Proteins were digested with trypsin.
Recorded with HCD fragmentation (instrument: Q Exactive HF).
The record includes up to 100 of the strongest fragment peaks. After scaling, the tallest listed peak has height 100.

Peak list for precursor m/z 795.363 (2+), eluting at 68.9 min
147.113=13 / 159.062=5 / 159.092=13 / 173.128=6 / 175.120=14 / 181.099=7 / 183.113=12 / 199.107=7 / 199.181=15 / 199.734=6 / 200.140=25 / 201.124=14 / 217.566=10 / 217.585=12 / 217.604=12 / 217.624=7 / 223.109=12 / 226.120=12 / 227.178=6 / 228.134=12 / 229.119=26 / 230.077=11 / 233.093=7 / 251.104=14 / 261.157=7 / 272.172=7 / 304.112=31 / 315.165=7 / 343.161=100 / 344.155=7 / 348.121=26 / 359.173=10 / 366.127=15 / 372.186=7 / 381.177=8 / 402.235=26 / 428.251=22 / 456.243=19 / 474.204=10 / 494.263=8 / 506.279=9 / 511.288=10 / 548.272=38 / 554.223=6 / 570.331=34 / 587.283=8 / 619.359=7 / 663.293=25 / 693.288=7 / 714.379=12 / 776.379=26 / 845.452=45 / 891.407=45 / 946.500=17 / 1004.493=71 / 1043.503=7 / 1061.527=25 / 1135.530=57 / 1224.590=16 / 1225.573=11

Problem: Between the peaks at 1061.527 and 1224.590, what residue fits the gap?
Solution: The observed gap, 163.063, agrees with the residue mass of tyrosine (Y), 163.063.

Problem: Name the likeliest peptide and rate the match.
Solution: DSYYDTPELSLMR
Confidence in the match: 99%

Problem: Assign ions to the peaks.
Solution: y1 175.120, y4 506.279, y5 619.359, y7 845.452, y8 946.500, y9 1061.527, y10 1224.590, b3 366.127, b3-H2O 348.121
Likely also present: LDNLMLDLDGTENK, charge 2, m/z 795.89; its peaks: y1 147.113, b2 229.119, y2 261.157, b3 343.161, b4 456.243, b5 587.283, y6 663.293, y7 776.379, y8 891.407, y9 1004.493, b9 1043.503, y10 1135.530